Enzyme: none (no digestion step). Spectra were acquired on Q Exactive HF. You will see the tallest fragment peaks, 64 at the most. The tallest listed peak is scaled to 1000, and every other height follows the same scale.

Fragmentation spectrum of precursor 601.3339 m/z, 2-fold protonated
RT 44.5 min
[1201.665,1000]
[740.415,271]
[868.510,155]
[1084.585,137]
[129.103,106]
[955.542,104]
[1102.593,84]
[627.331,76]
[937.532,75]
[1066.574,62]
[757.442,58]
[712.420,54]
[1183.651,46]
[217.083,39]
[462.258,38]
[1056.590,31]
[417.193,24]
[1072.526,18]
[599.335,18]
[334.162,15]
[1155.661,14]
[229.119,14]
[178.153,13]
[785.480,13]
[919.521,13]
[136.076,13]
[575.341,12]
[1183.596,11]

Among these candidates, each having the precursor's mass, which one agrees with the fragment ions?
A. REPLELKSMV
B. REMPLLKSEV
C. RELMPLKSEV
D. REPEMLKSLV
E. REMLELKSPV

Option B. The counts of b and y ions that match are 1 for A, 10 for B, 8 for C, 1 for D and 3 for E.

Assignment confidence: 99%
Annotated peaks:
y3: 334.162
y4: 462.258
y5: 575.341
y7: 785.480
b3: 417.193
b5: 627.331
b6: 740.415
b7: 868.510
b8: 955.542
b9: 1084.585
y2-H2O: 229.119
b8-H2O: 937.532
b9-H2O: 1066.574
a5: 599.335
a6: 712.420
a9: 1056.590
precursor: 1201.665